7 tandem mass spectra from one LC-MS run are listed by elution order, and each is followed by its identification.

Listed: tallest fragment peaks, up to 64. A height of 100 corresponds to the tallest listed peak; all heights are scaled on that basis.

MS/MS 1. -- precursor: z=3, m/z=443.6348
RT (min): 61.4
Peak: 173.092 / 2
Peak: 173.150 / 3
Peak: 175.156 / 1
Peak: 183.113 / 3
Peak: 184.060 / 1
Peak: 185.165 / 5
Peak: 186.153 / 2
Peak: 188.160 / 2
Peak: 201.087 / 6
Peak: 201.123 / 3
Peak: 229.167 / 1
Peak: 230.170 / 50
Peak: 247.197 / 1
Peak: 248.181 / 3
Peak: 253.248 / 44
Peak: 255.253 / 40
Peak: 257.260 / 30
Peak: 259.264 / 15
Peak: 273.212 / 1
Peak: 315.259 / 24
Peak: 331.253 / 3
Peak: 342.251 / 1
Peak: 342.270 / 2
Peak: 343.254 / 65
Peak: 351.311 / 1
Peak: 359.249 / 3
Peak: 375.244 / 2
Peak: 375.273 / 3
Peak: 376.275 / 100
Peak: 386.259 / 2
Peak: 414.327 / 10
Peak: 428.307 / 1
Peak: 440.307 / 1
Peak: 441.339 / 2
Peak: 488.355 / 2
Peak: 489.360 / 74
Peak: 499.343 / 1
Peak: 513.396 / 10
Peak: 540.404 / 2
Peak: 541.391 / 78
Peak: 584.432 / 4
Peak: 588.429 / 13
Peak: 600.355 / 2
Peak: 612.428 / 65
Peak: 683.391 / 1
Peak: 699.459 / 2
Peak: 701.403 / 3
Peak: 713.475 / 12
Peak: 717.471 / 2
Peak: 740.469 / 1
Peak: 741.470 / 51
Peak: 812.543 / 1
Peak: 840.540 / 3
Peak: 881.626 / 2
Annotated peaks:
173.09,int AE-CO
201.09,int AE
230.17,intact tag
315.26,a1+
343.25,b1+
359.25,y1-NH3+
376.28,y1+
414.33,a2+
489.36,y2+
513.40,a3+
541.39,b3+
584.43,a4+
588.43,y3+
612.43,b4+
699.46,y4-H2O+
713.48,a5+
717.47,y4+
741.47,b5+
812.54,a6+
840.54,b6+
Best candidate: [TMT6plex]-IVVAEVIK[TMT6plex]
Reliability: confident
Other possibilities: n/a
Source protein: NADPH-dependent aldehyde reductase 1 (KIW84_030484, A0A9D4XPH4); Location: 115-122

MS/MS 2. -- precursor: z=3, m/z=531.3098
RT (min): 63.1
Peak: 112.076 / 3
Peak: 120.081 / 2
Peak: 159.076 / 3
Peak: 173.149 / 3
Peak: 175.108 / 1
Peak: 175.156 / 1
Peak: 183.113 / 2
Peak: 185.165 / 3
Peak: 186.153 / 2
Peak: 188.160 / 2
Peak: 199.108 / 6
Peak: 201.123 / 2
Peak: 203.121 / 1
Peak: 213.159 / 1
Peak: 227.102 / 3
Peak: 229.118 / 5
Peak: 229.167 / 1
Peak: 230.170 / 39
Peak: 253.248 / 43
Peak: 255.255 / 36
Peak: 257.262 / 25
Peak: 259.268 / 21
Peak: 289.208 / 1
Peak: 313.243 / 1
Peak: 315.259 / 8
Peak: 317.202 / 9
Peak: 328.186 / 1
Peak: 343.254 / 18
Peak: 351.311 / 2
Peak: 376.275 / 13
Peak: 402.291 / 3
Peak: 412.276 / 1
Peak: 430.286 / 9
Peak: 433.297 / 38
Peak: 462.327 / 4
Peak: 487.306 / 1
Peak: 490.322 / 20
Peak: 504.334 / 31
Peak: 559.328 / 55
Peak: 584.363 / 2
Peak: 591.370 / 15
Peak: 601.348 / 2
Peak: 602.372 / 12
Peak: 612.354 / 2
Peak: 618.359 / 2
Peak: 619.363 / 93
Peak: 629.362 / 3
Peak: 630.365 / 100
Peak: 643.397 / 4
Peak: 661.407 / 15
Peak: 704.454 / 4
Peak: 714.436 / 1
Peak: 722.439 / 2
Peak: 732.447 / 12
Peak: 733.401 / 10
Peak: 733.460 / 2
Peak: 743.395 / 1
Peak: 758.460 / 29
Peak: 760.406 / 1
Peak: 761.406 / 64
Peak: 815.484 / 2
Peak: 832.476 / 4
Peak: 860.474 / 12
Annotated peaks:
185.17,int VI-CO
201.12,int ID-CO
213.16,int VI
229.12,int ID
230.17,intact tag
289.21,a1+
317.20,b1+
328.19,int VID
376.28,y1+
402.29,a2+
412.28,b2-H2O+
430.29,b2+
433.30,y2+
487.31,y3-NH3+
504.33,y3+
559.33,b3+
601.35,y4-H2O+
602.37,a4+
612.35,b4-H2O+
619.36,y4+
629.36,y10-H2O++
630.37,b4+
714.44,y5-H2O+
732.45,y5+
743.40,b5-H2O+
761.41,b5+
832.48,a6+
860.47,b6+
Best candidate: [TMT6plex]-SLEAMVIDAGK[TMT6plex]
Reliability: confident
Other possibilities: n/a

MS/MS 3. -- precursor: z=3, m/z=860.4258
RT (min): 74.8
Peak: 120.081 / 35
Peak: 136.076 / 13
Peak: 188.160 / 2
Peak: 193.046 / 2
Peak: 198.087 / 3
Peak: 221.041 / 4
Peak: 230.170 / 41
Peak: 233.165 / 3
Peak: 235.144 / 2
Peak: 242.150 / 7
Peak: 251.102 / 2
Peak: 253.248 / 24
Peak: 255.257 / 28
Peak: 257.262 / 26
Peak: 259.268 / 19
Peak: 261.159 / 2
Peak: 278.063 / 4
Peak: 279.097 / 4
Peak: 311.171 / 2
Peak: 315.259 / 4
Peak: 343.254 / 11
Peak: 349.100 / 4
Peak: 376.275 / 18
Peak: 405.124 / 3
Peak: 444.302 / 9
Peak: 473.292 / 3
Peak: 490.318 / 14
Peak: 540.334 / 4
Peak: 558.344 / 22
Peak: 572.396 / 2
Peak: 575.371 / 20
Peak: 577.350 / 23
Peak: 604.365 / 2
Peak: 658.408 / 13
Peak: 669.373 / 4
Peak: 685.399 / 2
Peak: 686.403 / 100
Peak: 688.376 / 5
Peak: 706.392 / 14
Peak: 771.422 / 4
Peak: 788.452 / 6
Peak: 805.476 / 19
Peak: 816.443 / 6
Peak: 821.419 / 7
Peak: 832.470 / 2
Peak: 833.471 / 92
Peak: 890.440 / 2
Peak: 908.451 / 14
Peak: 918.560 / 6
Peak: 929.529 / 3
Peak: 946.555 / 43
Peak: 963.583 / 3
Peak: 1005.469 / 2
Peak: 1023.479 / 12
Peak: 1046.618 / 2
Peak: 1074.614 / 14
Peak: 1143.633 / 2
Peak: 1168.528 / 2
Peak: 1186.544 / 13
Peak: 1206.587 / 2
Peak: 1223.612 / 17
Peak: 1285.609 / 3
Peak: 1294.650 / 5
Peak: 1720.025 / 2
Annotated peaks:
120.08,imm. F
136.08,imm. Y
193.05,int C[+45.9877]A-CO
221.04,int C[+45.9877]A
230.17,intact tag
233.17,int FL-CO
242.15,int LQ
251.10,int YD-CO
261.16,int FL
278.06,int QC[+45.9877]
279.10,int YD
315.26,a1+
343.25,b1+
349.10,int QC[+45.9877]A
376.28,y1+
444.30,b2+
473.29,y2-NH3+
490.32,y2+
540.33,b3-H2O+
558.34,b3+
577.35,y3+
658.41,a4+
669.37,b4-NH3+
686.40,b4+
688.38,y4-H2O+
706.39,y4+
805.48,a5+
816.44,b5-NH3+
821.42,y5+
833.47,b5+
890.44,y6-H2O+
908.45,y6+
918.56,a6+
929.53,b6-NH3+
946.56,b6+
1005.47,y7-H2O+
1023.48,y7+
1046.62,a7+
1074.61,b7+
1168.53,y8-H2O+
1186.54,y8+
1206.59,b8-NH3+
1223.61,b8+
1285.61,y9+
1294.65,b9+
Best candidate: [+229.1629]-LTNQFLQC[+45.9877]AVYDSDESNK[+229.1629]
Reliability: probable
Other possibilities: n/a
Source protein: Oil body-associated protein 2A (KIW84_015179, A0A9D5BQ22); Location: 74-91

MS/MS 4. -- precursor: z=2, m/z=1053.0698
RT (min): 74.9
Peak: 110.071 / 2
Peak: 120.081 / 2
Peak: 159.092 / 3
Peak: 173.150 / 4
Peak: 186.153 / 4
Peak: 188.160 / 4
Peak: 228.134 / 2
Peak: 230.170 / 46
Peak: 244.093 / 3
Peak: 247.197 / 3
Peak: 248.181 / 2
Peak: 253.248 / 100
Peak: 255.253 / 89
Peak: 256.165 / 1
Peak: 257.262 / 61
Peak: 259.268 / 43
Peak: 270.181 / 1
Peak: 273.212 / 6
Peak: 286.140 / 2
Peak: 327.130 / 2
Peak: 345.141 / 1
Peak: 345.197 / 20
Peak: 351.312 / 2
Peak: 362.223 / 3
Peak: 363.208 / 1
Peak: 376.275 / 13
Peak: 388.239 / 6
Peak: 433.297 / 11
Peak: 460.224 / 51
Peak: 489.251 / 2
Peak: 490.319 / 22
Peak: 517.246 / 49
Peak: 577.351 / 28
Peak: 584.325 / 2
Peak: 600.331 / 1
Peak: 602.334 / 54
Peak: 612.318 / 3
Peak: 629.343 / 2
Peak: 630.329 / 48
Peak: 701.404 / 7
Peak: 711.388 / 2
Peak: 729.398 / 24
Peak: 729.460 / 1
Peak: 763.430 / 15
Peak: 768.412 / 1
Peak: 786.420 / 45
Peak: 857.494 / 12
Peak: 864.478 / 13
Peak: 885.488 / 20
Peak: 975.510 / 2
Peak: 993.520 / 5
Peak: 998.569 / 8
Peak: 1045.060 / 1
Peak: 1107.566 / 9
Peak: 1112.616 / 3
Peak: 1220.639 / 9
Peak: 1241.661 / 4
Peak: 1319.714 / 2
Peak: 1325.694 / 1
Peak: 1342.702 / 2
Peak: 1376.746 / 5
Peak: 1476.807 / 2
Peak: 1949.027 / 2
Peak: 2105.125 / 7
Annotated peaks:
159.09,imm. W
228.13,int LN
230.17,intact tag
244.09,int NE
256.17,int VGV
270.18,int GIV
286.14,int DGI
327.13,int NET-H2O
345.14,int NET
345.20,b1+
376.28,y1+
433.30,y2+
460.22,b2+
489.25,a3+
490.32,y3+
517.25,b3+
577.35,y4+
602.33,a4+
612.32,b4-H2O+
630.33,b4+
701.40,a5+
711.39,b5-H2O+
729.40,b5+
763.43,y5+
768.41,b6-H2O+
786.42,b6+
857.49,a7+
864.48,y6+
885.49,b7+
975.51,y7-H2O+
993.52,y7+
998.57,b8+
1107.57,y8+
1112.62,b9+
1220.64,y9+
1241.66,b10+
1319.71,y10+
1342.70,b11+
1376.75,y11+
2105.13,precursor+
Best candidate: [TMT6plex]-DDGIVGVLNETWSGGK[TMT6plex]
Reliability: confident
Other possibilities: n/a
Source protein: Lipocalin/cytosolic fatty-acid binding domain-containing protein (KIW84_040233, A0A9D4X6I8); Location: 47-62

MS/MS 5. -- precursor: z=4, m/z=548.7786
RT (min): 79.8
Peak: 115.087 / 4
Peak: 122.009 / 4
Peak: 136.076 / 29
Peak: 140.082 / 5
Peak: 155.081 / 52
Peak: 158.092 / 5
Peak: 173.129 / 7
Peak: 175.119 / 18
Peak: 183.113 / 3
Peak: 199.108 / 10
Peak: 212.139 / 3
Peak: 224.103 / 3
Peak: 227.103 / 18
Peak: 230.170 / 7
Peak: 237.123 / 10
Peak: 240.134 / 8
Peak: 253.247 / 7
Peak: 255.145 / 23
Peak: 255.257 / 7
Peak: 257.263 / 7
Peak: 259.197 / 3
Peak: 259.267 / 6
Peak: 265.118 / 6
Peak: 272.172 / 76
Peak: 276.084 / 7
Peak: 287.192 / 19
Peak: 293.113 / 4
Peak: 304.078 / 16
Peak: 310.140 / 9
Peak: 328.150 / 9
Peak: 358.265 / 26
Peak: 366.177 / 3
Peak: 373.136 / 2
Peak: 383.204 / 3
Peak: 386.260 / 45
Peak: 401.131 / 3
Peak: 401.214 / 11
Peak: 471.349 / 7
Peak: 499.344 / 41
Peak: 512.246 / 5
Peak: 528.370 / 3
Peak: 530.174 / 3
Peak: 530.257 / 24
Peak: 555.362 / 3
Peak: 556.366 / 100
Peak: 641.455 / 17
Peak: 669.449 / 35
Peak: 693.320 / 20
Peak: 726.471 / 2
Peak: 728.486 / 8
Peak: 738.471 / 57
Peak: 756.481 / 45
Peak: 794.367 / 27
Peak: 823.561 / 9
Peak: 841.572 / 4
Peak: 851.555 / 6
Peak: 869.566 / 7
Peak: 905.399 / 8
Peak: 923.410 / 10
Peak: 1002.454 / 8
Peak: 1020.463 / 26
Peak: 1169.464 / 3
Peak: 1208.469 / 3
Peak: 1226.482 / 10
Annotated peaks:
136.08,imm. Y
155.08,int PG
158.09,y1-NH3+
175.12,y1+
199.11,int PE-CO
227.10,int PE
230.17,intact tag
237.12,int TY-CO
255.15,y2-NH3+
259.20,a1+
265.12,int TY
272.17,y2+
287.19,b1+
293.11,int YE
304.08,int PGC[+45.9877]
310.14,int PET-H2O
328.15,int PET
358.27,a2+
383.20,y3-H2O+
386.26,b2+
401.13,int PGC[+45.9877]P
401.21,y3+
471.35,a3+
499.34,b3+
512.25,y4-H2O+
528.37,a4+
530.17,int PGC[+45.9877]PE
530.26,y4+
556.37,b4+
641.46,a5+
669.45,b5+
693.32,y5+
728.49,a6+
738.47,b6-H2O+
756.48,b6+
794.37,y6+
841.57,a7+
851.56,b7-H2O+
869.57,b7+
905.40,y7-H2O+
923.41,y7+
1002.45,y8-H2O+
1020.46,y8+
1169.46,y9+
1208.47,y10-H2O+
1226.48,y10+
Best candidate: [+229.1629]-GVLGLSLPGC[+45.9877]PETYEEPR
Reliability: probable
Other possibilities: n/a

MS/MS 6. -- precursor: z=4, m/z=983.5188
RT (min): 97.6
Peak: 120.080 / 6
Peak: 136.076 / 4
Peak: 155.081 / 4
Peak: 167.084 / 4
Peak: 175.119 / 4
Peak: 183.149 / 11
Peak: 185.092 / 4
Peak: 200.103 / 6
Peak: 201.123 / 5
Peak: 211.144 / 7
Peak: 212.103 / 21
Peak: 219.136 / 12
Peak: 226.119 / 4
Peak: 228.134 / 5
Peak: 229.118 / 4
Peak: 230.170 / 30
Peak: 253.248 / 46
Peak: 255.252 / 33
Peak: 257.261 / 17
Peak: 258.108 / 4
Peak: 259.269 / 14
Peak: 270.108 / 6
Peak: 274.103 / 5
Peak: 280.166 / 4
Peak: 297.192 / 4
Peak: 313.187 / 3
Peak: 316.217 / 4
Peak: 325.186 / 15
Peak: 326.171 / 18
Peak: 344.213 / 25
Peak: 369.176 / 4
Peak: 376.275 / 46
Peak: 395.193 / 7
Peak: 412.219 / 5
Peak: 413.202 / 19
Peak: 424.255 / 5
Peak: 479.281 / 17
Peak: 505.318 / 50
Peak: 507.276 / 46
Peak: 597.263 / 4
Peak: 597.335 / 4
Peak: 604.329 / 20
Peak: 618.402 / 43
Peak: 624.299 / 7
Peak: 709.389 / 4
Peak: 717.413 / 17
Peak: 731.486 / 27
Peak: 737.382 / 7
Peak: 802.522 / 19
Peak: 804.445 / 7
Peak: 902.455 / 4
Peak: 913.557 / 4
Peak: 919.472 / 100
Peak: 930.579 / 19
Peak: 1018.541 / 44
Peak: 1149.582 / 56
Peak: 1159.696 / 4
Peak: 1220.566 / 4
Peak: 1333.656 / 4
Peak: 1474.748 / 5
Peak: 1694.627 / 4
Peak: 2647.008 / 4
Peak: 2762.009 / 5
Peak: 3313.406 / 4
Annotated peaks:
136.08,imm. Y
183.15,int PL-CO
185.09,int SP
200.10,int QA
201.12,int LS
211.14,int PL
212.10,int PN
228.13,int NI
229.12,int LD
230.17,intact tag
258.11,int AEG
274.10,int EGS
313.19,int IQA
316.22,a1+
325.19,int PNI
326.17,int PLD
344.21,b1+
376.28,y1+
412.22,int SPNI
413.20,int PLSD
424.26,int PNIV
479.28,a2+
505.32,y2+
507.28,b2+
604.33,b3+
618.40,y3+
624.30,int PLDSPN
717.41,b4+
731.49,y4+
802.52,y5+
804.45,b5+
913.56,y6-NH3+
919.47,b6+
930.58,y6+
1018.54,b7+
1149.58,b8+
1474.75,b11+
Best candidate: [TMT6plex]-NYPLSDVMPLDSPNIVQAAEGSSSADIQALLEK[TMT6plex]
Reliability: probable
Other possibilities: n/a
Source protein: Sucrose-phosphate synthase (KIW84_041248, A0A9D4X7K4); Location: 1027-1059

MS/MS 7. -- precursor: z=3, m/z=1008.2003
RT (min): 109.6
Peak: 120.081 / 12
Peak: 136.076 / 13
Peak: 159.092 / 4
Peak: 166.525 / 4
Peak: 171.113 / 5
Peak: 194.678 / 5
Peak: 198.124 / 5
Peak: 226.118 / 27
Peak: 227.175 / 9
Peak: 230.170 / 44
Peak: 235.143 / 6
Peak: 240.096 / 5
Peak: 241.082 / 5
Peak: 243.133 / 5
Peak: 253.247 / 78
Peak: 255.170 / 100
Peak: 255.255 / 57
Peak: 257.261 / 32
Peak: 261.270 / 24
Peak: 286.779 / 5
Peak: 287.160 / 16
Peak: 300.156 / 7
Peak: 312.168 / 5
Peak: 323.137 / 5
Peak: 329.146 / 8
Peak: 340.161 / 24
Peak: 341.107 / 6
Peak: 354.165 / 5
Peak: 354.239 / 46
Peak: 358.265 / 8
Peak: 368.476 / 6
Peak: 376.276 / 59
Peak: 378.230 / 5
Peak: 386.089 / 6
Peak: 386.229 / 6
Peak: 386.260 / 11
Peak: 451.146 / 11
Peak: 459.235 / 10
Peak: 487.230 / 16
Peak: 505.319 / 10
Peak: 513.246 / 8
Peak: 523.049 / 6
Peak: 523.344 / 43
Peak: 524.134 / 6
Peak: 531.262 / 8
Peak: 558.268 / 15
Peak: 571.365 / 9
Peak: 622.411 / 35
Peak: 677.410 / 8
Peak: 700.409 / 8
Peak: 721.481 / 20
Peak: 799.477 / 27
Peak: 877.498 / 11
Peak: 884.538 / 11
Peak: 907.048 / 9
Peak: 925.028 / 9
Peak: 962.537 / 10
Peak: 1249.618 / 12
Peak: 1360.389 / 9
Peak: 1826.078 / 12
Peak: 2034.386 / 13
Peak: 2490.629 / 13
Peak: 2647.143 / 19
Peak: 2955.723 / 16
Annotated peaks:
136.08,imm. Y
230.17,intact tag
358.27,y1-H2O+
376.28,y1+
505.32,y2+
571.37,b3+
700.41,b4+
799.48,b5+
877.50,y6+
962.54,b6+
1249.62,b9+
Best candidate: [TMT6plex]-VLEEVYGDDVEELDVLVGLMAEK[TMT6plex]
Reliability: probable
Other possibilities: n/a
Source protein: Alpha-dioxygenase PIOX (alphaDOX1, Q5GQ66); Location: 526-548

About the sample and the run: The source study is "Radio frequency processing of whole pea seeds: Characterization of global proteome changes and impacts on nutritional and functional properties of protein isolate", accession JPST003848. The sample is from Lathyrus oleraceus subsp. oleraceus. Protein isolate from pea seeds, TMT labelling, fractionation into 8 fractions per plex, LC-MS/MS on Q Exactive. Conditions of this sample: material: seed protein isolate. Proteins were cut into peptides with trypsin. Acquisition instrument: Q Exactive.